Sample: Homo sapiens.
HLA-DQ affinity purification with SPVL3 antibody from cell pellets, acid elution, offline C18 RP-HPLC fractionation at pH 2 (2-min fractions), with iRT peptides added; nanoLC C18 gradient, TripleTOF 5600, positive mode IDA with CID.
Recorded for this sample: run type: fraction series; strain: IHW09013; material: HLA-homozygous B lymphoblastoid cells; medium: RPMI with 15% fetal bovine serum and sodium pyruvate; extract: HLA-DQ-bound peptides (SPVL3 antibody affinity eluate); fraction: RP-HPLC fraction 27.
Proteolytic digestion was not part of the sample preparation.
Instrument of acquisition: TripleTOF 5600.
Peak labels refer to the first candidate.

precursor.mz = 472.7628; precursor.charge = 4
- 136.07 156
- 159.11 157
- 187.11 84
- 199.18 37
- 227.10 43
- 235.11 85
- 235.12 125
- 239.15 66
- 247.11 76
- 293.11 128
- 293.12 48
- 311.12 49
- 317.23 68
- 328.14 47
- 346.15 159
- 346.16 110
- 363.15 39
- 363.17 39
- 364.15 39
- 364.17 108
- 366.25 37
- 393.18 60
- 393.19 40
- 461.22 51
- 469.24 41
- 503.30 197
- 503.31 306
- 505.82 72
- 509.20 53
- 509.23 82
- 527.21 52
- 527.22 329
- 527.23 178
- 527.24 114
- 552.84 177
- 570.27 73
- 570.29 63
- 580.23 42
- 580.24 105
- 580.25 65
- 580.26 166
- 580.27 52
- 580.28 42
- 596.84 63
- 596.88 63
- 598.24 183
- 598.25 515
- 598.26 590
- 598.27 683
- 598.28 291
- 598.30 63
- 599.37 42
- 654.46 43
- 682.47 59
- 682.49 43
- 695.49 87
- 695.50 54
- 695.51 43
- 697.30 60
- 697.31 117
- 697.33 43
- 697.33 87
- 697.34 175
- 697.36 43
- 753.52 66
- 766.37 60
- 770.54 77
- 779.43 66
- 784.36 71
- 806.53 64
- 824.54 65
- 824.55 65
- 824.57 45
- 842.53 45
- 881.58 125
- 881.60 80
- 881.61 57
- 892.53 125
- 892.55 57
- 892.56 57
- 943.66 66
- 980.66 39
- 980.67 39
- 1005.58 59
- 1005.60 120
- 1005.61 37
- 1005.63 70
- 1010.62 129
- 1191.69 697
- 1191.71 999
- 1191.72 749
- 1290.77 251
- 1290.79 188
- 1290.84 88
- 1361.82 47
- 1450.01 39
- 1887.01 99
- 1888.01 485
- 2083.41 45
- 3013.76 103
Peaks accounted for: immonium Y at 136.07; b2 at 235.12; y2-H2O at 293.11; y2 at 311.12; b3-H2O at 346.15; int EYA at 364.15; b3 at 364.17; y8++ at 503.31; b4-H2O at 509.20; b4 at 527.23; y9++ at 552.84; a5 at 570.27; b5-H2O at 580.25; b5 at 598.26; b6 at 697.33; b7-H2O at 766.37; y6 at 779.43; b7 at 784.36; y7 at 892.53; y8 at 1005.61; y10 at 1191.71; y11 at 1290.77; y12 at 1361.82; p at 1888.01
Proposed sequence: HPEYAVSVLLRLAKEY
Posterior probability: 0.99
Theoretical neutral mass: 1887.0254 Da
Matched intensity: 34%
Bond coverage: 10 of 15
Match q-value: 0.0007
From protein: Albumin (ALB, P02769)
Protein positions: 361-376
Organism: Bos taurus
Observed mass: 1887.022 Da